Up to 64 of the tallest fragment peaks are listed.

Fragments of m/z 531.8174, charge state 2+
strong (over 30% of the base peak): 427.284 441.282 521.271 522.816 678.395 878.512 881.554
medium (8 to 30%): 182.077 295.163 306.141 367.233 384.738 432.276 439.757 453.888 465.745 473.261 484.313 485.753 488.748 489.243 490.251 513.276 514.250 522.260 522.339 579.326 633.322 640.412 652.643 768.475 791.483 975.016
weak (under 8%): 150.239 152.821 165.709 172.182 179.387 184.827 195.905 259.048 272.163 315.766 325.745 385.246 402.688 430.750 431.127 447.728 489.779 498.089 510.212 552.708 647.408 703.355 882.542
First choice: ALSLVRQLY
Estimated confidence: 99%
Next best: nothing close
Modifications: none | Chemical formula: C49H83N13O13 | Calculated mass: 1061.6233 Da | Mass error: -2.9 ppm | Matched intensity: 52% | Cleavages seen: 7 of 8 | Source protein: ATP-dependent RNA helicase A (DHX9, Q08211) | Location: 243-251 | Protein's organism: Homo sapiens | Precursor neutral mass: 1061.620 Da | Order not shown by the fragments: A1-L2
Explained peaks:
y2 +LY: 295.163
y4 +RQ: 579.326
y5 +V: 678.395
y6 +L: 791.483
y7 +S: 878.512
y7(2+): 439.757
b3 +ALS: 272.163
b4 +L: 385.246
b5 +V: 484.313
b6 +R: 640.412
b7 +Q: 768.475
b7(2+): 384.738
b8 +L: 881.554
b8(2+): 441.282
y7-H2O(2+): 430.750
b4-H2O: 367.233
b8-H2O(2+): 432.276
prec-H2O(2+): 522.816

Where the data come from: The biological source of the sample is Homo sapiens. Recorded for this sample: material: peripheral blood mononuclear cells; clinical group: acute myeloid leukemia; extract: HLA-bound peptides (immunoprecipitation). These peptides were analyzed without prior protease digestion. Dissociation method: CID.